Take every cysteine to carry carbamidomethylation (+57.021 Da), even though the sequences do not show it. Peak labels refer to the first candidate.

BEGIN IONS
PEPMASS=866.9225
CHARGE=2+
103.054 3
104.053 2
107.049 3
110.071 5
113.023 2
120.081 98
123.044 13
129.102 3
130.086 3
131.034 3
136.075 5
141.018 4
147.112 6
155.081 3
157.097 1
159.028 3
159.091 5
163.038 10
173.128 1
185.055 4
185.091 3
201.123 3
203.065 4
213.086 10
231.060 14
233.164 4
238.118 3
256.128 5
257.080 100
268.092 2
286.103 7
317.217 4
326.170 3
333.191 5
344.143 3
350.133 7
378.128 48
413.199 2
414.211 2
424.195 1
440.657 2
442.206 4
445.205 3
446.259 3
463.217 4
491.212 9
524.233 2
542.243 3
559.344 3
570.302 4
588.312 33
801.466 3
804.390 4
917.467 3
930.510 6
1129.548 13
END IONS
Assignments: y1 +K = 147.112; y2 +W = 333.191; y5 +PGT = 588.312; y7 +SE = 804.390; y8 +I = 917.467; y10 +PD = 1129.548; b2 +DD = 231.060; b3 +F = 378.128; b4 +I = 491.212; y1-H2O = 129.102; y1-NH3 = 130.086; y5-H2O = 570.302; a2 = 203.065; a3 = 350.133; a4 = 463.217; int(PG) = 155.081; int(IS-CO) = 173.128; int(PD-CO) = 185.091; int(IS) = 201.123; int(PD) = 213.086; int(PGT-H2O) = 238.118; int(PGT) = 256.128; int(IPD) = 326.170; int(PDIS) = 413.199; int(PGTW) = 442.206; int(PDISE) = 542.243; imm(F) = 120.081; imm(W) = 159.091
Rank 1: DDFIIPDISEPGTWK (0.99)
Mods: none
Molecular formula: C80H117N17O26
Monoisotopic mass: 1731.8356 Da
Precursor mass error: -3.0 ppm
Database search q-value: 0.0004

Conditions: Source organism: Rattus norvegicus. The sample: method: nanoLC-MS/MS, data-dependent acquisition, label-free. Enzymatic digestion was performed using trypsin.